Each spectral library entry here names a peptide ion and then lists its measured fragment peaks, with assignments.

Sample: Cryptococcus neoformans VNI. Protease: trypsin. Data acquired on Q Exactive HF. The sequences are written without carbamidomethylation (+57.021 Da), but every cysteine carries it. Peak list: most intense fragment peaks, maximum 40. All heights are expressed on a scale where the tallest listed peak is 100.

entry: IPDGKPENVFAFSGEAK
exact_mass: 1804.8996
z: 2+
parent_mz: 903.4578
Mz: [70.066, 86.097, 104.053, 106.049, 115.087, 129.102, 136.076, 147.113, 175.120, 183.149, 186.124, 211.144, 213.087, 218.150, 221.092, 246.156, 304.061, 326.172, 352.132, 383.192, 398.203, 404.213, 410.136, 467.159, 486.132, 491.245, 493.279, 511.288, 535.283, 602.228, 630.222, 696.319, 710.989, 714.020, 714.084, 740.878, 823.376, 881.392, 1166.510, 1603.396]
height: [18, 13, 23, 5, 8, 22, 20, 12, 12, 10, 10, 16, 5, 26, 12, 7, 7, 16, 7, 8, 35, 8, 8, 24, 6, 10, 5, 100, 8, 9, 5, 7, 5, 5, 9, 8, 28, 6, 5, 6]
ion: ["Imm-P", "Imm-L/I", null, null, null, "y_1-H2O", null, "y_1", null, "a_2", "int(GK)", "b_2", "int(PD)", "y_2", null, null, null, "b_3", null, "b_4", "int(PDGK)", "y_4", null, null, null, "y_5", "b_5-H2O", "b_5", null, null, null, null, null, null, null, "y_14(2+)", null, null, null, null]
ID confidence: very high

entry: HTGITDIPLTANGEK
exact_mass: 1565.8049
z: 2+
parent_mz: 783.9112
Mz: [60.045, 72.081, 86.097, 104.053, 110.071, 129.102, 130.086, 138.066, 147.113, 159.076, 159.113, 175.119, 187.107, 195.088, 219.079, 239.113, 258.144, 260.197, 288.100, 324.145, 333.176, 359.138, 359.192, 366.158, 377.148, 381.224, 388.255, 409.218, 447.217, 462.237, 490.232, 589.301, 625.294, 647.336, 648.341, 670.303, 713.946, 738.378, 774.904, 829.441]
height: [8, 10, 21, 17, 67, 11, 10, 11, 40, 9, 38, 9, 39, 9, 8, 100, 21, 15, 8, 19, 7, 19, 13, 19, 29, 8, 12, 33, 25, 13, 17, 7, 14, 9, 12, 74, 8, 13, 27, 13]
ion: [null, null, "Imm-L/I", null, "Imm-H", "y_1-H2O", "y_1-NH3", null, "y_1", "int(TG)", null, null, null, null, null, "b_2", "y_2-H2O", null, null, null, "y_3", null, null, null, null, "a_4", null, "b_4", "y_4", null, null, null, "b_6", null, null, null, null, "b_7", "parent-H2O(2+)", "y_8"]
ID confidence: very high